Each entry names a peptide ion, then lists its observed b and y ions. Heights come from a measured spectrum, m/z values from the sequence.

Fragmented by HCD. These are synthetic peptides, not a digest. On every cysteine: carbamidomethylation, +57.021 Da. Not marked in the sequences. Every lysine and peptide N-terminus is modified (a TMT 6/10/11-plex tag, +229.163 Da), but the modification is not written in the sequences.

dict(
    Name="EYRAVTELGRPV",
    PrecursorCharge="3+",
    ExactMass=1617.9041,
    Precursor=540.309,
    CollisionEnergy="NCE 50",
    MZ=[215.139,339.692,359.213,371.240,375.211,424.745,428.262,475.269,522.276,539.790,541.346,596.332,624.843,630.857,670.388,678.377,771.436,870.504,941.541,1078.573],
    rel=[1000,300,620,30,30,30,170,80,330,300,220,50,60,40,100,30,220,60,80,30],
    ann=["y2","b3(2+)","b1","y3","b4(2+)","b5(2+)","y4","b6(2+)","b2","b7(2+)","y5","b8(2+)","b9(2+)","y11(2+)","y6","b3","y7","y8","y9","b7"]
)

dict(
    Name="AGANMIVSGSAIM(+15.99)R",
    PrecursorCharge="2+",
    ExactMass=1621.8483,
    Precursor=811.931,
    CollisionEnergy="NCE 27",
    MZ=[175.119,301.207,322.154,358.229,429.266,543.309,650.329,674.349,737.361,787.433,836.429,886.502,949.514,973.534,1030.555,1080.554,1117.587,1188.624,1194.597,1301.708,1322.656],
    rel=[1000,780,70,310,520,520,140,700,370,950,320,790,250,180,80,90,140,180,120,200,160],
    ann=["y1","b1","y2","b2","b3","b4","y6","b5","y7","b6","y8","b7","y9","b8","b9","y10","b10","b11","y11","b12","y13"]
)

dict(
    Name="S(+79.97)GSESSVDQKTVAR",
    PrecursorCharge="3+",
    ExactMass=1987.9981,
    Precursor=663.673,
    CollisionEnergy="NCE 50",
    MZ=[175.119,246.156,345.224,397.169,446.272,466.298,523.811,931.589,1046.616],
    rel=[1000,300,70,60,130,190,40,40,40],
    ann=["y1","y2","y3","b1","y4","y6(2+)","y7(2+)","y6","y7"]
)

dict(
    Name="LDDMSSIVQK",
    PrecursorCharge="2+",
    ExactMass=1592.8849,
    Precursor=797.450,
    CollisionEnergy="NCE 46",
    MZ=[343.254,376.276,458.281,504.334,573.308,603.403,704.349,716.487,791.381,803.519,878.413,991.497,1090.565],
    rel=[230,310,430,170,1000,110,180,30,220,30,270,50,20],
    ann=["b1","y1","b2","y2","b3","y3","b4","y4","b5","y5","b6","b7","b8"]
)

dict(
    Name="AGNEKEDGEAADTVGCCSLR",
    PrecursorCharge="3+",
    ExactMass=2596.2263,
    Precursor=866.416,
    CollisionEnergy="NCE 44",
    MZ=[175.119,288.203,301.207,358.229,375.235,472.272,479.790,535.266,544.311,601.314,601.825,630.335,694.857,730.375,752.318,765.894,823.407,851.386,952.434,1067.461,1138.498,1209.535,1338.578,1395.599,1510.626],
    rel=[1000,160,430,220,140,300,90,160,100,350,520,60,380,210,250,90,380,140,770,100,70,170,50,360,80],
    ann=["y1","y2","b1","b2","y3","b3","b5(2+)","y4","b6(2+)","b4","b7(2+)","b8(2+)","b9(2+)","b10(2+)","y6","b11(2+)","b12(2+)","y7","y8","y9","y10","y11","y12","y13","y14"]
)